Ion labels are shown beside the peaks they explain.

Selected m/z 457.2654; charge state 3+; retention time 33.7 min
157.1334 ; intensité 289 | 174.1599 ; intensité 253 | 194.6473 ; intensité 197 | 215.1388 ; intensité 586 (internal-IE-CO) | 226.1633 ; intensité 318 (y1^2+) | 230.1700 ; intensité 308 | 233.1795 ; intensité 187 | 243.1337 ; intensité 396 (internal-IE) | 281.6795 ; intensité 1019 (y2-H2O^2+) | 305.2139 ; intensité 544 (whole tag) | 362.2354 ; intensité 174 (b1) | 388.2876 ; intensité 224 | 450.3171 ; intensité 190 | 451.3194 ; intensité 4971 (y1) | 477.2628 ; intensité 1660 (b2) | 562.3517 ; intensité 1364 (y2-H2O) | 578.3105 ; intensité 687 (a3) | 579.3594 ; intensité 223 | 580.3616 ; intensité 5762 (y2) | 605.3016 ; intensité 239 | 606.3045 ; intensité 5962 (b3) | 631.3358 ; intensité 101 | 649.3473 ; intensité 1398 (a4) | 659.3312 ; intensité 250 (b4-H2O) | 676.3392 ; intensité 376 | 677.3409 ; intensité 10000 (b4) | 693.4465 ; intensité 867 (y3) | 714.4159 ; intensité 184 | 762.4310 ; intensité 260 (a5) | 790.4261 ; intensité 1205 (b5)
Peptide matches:
  (+304.21)-GDEAIEK(+304.21) (prob. 0.75)
  (+304.21)-GDEALEK(+304.21) (prob. 0.25)
Observed mass: 1368.774 Da

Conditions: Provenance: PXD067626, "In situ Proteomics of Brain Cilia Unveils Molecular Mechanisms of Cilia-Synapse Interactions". This sample is of Mus musculus origin. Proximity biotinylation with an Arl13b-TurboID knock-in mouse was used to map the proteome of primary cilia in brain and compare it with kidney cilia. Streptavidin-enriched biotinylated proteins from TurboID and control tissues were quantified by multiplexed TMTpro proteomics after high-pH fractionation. Digestion of the proteins employed trypsin. For these spectra the fragmentation method was HCD.